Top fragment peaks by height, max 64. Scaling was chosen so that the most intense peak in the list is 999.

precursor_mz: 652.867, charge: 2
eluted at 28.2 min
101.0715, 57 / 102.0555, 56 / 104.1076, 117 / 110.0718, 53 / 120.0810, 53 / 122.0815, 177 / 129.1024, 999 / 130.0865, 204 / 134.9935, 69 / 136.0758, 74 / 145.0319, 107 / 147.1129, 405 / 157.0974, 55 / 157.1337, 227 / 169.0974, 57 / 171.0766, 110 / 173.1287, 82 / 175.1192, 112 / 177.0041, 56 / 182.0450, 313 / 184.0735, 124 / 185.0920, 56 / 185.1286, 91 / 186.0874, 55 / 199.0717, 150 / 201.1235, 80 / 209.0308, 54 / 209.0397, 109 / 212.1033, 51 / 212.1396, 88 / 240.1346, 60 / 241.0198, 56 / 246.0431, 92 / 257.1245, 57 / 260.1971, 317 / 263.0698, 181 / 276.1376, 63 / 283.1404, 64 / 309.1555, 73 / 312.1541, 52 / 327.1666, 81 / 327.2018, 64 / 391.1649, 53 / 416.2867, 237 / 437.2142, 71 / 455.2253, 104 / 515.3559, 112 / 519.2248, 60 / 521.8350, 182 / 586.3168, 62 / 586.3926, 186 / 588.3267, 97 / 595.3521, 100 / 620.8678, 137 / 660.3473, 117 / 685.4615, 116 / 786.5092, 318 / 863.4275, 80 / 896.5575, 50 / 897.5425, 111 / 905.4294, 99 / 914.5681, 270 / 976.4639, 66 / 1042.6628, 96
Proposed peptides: {"DM(ox)KQTVAVGVIK": "near certain"}
Mods: oxidation on M2 | Elemental formula: C56H101N15O18S | Matched intensity: 56% | Bonds covered: 10 of 11 | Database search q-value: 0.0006
Fragment ions:
101.0715, 57 "imm Q" / 102.0555, 56 "?" / 104.1076, 117 "?" / 110.0718, 53 "?" / 120.0810, 53 "?" / 122.0815, 177 "?" / 129.1024, 999 "y1-H2O" / 130.0865, 204 "y1-NH3" / 134.9935, 69 "?" / 136.0758, 74 "?" / 145.0319, 107 "?" / 147.1129, 405 "y1" / 157.0974, 55 "?" / 157.1337, 227 "?" / 169.0974, 57 "?" / 171.0766, 110 "?" / 173.1287, 82 "?" / 175.1192, 112 "?" / 177.0041, 56 "?" / 182.0450, 313 "?" / 184.0735, 124 "?" / 185.0920, 56 "?" / 185.1286, 91 "?" / 186.0874, 55 "?" / 199.0717, 150 "b2-CH4SO" / 201.1235, 80 "?" / 209.0308, 54 "?" / 209.0397, 109 "?" / 212.1033, 51 "?" / 212.1396, 88 "?" / 240.1346, 60 "?" / 241.0198, 56 "?" / 246.0431, 92 "?" / 257.1245, 57 "?" / 260.1971, 317 "y2" / 263.0698, 181 "b2" / 276.1376, 63 "?" / 283.1404, 64 "?" / 309.1555, 73 "?" / 312.1541, 52 "?" / 327.1666, 81 "b3-CH4SO" / 327.2018, 64 "VAVG internal" / 391.1649, 53 "b3" / 416.2867, 237 "y4" / 437.2142, 71 "?" / 455.2253, 104 "b4-CH4SO" / 515.3559, 112 "y5" / 519.2248, 60 "b4" / 521.8350, 182 "y10 2+" / 586.3168, 62 "?" / 586.3926, 186 "y6" / 588.3267, 97 "?" / 595.3521, 100 "y11 2+" / 620.8678, 137 "precursor-CH4SO 2+" / 660.3473, 117 "?" / 685.4615, 116 "y7" / 786.5092, 318 "y8" / 863.4275, 80 "?" / 896.5575, 50 "y9-H2O" / 897.5425, 111 "y9-NH3" / 905.4294, 99 "?" / 914.5681, 270 "y9" / 976.4639, 66 "?" / 1042.6628, 96 "y10"

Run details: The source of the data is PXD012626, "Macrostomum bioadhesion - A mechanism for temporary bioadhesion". The sample was taken from Macrostomum lignano. Recorded for this sample: strain: DV1. The protein sample was treated with trypsin for digestion. Instrument: Q Exactive (fragmentation by HCD).